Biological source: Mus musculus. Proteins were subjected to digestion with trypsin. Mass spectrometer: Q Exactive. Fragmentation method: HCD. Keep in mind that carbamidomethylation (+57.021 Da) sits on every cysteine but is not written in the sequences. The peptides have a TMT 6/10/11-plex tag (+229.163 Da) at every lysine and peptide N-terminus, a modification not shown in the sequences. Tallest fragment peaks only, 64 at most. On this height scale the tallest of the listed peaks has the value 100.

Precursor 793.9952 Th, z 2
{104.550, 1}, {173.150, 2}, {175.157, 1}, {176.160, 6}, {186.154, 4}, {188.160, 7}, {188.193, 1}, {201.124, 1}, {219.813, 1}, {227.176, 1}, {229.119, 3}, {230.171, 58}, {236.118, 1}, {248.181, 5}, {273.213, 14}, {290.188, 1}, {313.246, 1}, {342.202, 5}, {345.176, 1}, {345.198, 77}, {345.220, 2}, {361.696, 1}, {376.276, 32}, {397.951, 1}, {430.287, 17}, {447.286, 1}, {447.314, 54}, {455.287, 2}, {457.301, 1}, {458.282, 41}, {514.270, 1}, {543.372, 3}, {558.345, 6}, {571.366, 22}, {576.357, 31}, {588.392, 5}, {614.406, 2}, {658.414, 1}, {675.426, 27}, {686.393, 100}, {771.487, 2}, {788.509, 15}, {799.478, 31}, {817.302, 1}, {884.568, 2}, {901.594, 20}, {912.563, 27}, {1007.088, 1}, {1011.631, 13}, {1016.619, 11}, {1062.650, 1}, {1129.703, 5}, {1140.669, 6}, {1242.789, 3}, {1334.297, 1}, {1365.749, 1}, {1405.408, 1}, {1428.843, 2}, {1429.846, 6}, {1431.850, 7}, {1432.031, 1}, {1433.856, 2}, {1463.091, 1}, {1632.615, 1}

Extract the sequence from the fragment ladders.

Precursor (2+) at m/z 793.9952: neutral mass 1585.976 Da.

Here is the y series, read from the C-terminus and starting from water plus a proton (19.018):
y1 376.276: +357.258 = K(+229.16)
y2 447.314: +71.038 = A
y3 576.357: +129.043 = E
y4 675.426: +99.069 = V
y5 788.509: +113.083 = L/I
y6 901.594: +113.085 = L/I
y7 1016.619: +115.025 = D
y8 1129.703: +113.084 = L/I
y9 1242.789: +113.086 = L/I
Final y -> MH+: 344.19 = D with the terminal +229.16

b series | from N-terminus | start H+ (1.007):
b1 345.198: +344.191 = D with the terminal +229.16
b2 458.282: +113.084 = L/I
b3 571.366: +113.084 = L/I
b4 686.393: +115.027 = D
b5 799.478: +113.085 = L/I
b6 912.563: +113.085 = L/I
b7 1011.631: +99.068 = V
b8 1140.669: +129.038 = E
Step from the final b ion to the whole peptide (MH+ - H2O): 428.30 = a gap, perhaps A + K(+229.16)

Spectrum assigned to DLLDLLVEAK (calc. 1585.970 Da). Caveat: nothing in these steps tells L from I.

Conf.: 99%
Identified fragments:
201.124,int(LD-CO)
227.176,int(LL)
229.119,int(LD)
230.171,intact tag
342.202,int(LLD)
345.198,b(1)
376.276,y(1)
430.287,a(2)
447.314,y(2)
455.287,int(LLDL)
458.282,b(2)
543.372,a(3)
558.345,y(3)-H2O
571.366,b(3)
576.357,y(3)
675.426,y(4)
686.393,b(4)
771.487,y(5)-NH3
788.509,y(5)
799.478,b(5)
884.568,y(6)-NH3
901.594,y(6)
912.563,b(6)
1011.631,b(7)
1016.619,y(7)
1129.703,y(8)
1140.669,b(8)
1242.789,y(9)